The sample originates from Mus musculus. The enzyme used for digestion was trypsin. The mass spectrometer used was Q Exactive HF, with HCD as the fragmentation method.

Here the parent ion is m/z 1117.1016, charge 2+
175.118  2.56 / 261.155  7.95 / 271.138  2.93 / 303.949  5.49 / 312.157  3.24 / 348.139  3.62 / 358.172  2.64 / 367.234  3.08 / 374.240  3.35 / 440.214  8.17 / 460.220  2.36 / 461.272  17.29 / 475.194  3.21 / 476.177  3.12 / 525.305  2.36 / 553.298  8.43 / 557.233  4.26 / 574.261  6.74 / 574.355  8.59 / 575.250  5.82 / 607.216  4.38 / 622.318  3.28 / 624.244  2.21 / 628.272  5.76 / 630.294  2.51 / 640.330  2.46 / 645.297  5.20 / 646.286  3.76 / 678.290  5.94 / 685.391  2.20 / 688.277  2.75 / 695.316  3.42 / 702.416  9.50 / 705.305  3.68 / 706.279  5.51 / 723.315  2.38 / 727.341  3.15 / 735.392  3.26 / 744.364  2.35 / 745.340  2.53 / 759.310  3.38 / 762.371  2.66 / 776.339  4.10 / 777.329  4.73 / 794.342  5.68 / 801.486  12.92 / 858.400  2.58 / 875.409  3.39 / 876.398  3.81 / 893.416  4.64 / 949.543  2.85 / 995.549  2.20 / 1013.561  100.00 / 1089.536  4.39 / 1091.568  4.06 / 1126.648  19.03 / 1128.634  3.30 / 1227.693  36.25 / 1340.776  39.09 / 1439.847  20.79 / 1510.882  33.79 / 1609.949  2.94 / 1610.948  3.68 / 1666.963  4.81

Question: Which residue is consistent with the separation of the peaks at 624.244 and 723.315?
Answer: The separation is 99.071, consistent with valine (V) at residue mass 99.068.

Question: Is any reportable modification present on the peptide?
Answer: Nope.

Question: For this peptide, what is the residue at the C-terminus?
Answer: The residue is lysine (K).

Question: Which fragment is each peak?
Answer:
y3 +GGK: 261.155
y4 +L: 374.240
y5 +S: 461.272
y6 +I: 574.355
y7 +Q: 702.416
y8 +V: 801.486
y10 +PD: 1013.561
y11 +I: 1126.648
y12 +T: 1227.693
y13 +L: 1340.776
y14 +V: 1439.847
y15 +A: 1510.882
y16 +V: 1609.949
y17 +G: 1666.963
b6: 624.244
b7 +V: 723.315
b8 +A: 794.342
b9 +V: 893.416
y7-NH3: 685.391
y10-H2O: 995.549
b3-H2O: 348.139
b6-NH3: 607.216
b7-H2O: 705.305
b7-NH3: 706.279
b8-H2O: 776.339
b8-NH3: 777.329
b9-H2O: 875.409
b9-NH3: 876.398
b11-H2O: 1089.536
a7: 695.316
internal NGV: 271.138
internal PDV: 312.157
internal SNGV: 358.172
internal PDVQ: 440.214
internal PDVQI: 553.298
internal PDVQIS: 640.330
y16 isotope: 1610.948

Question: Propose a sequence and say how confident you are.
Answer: MSFSNGVAVLTIPDVQISLGGK
Probability: 99%

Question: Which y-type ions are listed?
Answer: y3, y4, y5, y6, y7, y8, y10, y11, y12, y13, y14, y15, y16 and y17.

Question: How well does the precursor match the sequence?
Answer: The error is +2.8 ppm, given a calculated m/z of 1117.0985.